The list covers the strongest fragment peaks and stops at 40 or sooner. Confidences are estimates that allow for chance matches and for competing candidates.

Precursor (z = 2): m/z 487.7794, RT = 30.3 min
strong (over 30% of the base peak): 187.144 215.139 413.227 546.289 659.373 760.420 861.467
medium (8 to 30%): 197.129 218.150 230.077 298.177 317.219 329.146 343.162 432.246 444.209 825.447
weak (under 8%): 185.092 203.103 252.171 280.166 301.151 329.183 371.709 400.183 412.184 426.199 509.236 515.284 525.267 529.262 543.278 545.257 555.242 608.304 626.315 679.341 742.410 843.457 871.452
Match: ITTINDVAK [near certain, 99%]
Theoretical neutral mass: 973.5444 Da
Precursor mass error: -0.2 ppm
Matched intensity: 81%
Bonds covered: 7 of 8
From protein: Magnesium-chelatase 38 kDa subunit (bchI, Q93SW1)
Interpreted peaks:
m/z 218.15: y2
m/z 317.22: y3
m/z 432.25: y4
m/z 546.29: y5
m/z 659.37: y6
m/z 760.42: y7
m/z 861.47: y8
m/z 215.14: b2
m/z 529.26: y5-17
m/z 742.41: y7-18
m/z 371.71: y7-18(2+)
m/z 843.46: y8-18
m/z 197.13: b2-18
m/z 298.18: b3-18
m/z 187.14: a2
m/z 185.09: int. TT-18
m/z 203.10: int. TT
m/z 230.08: int. ND
m/z 329.15: int. NDV
m/z 329.18: int. TIN
m/z 343.16: int. IND
m/z 400.18: int. NDVA
m/z 444.21: int. TIND

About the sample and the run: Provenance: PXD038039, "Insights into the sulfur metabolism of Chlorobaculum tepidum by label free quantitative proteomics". The sample was taken from Chlorobaculum tepidum TLS. The sample: material: extracellular sulfur globules; time: 20 hours post incubation. Digestion of the proteins employed trypsin. Which fragmentation method? HCD.